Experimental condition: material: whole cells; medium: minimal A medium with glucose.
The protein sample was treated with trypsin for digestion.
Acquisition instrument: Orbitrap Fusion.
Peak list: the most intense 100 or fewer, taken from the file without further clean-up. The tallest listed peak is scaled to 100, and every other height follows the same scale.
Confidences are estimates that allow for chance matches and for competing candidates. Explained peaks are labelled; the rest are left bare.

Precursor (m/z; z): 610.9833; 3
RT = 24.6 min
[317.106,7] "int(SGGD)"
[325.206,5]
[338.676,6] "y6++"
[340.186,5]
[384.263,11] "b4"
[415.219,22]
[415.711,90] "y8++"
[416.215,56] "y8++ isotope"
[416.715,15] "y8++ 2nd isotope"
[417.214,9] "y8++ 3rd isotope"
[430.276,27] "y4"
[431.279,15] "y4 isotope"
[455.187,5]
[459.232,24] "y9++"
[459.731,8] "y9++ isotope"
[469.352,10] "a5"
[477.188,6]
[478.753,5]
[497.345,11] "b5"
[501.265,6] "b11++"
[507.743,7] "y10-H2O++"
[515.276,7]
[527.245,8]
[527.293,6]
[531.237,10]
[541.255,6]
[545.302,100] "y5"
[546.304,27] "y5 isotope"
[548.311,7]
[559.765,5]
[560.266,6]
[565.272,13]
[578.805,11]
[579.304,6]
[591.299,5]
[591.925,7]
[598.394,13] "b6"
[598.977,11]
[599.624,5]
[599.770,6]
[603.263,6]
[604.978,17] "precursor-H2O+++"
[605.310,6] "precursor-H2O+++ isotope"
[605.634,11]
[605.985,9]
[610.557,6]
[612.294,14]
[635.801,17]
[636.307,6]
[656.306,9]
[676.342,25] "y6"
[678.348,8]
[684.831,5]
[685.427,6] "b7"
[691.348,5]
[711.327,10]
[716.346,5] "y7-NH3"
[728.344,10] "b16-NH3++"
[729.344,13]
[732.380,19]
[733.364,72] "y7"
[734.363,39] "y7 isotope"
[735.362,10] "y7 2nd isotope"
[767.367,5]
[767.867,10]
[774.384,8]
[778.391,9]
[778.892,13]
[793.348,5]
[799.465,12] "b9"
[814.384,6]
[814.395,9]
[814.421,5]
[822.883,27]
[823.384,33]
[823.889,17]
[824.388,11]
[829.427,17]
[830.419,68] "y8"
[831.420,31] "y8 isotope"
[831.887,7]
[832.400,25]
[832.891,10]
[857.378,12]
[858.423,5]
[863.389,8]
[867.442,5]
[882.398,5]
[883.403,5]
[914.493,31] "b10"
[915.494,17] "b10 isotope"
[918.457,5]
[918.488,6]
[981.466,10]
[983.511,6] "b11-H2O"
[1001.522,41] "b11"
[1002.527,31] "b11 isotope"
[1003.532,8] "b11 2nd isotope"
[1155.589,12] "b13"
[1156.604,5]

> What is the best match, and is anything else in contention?
KVGVLTSGGDSPGMN[+0.9840]AAIR
Reliability: firm, 98%
Competing matches: -

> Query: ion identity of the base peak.
Peak m/z 545.302 -> y5: the last 5 residues (NAAIR), charge 1+.

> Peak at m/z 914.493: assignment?
m/z 914.493 is identified as b10, representing the first 10 residues (KVGVLTSGGD), charge 1+.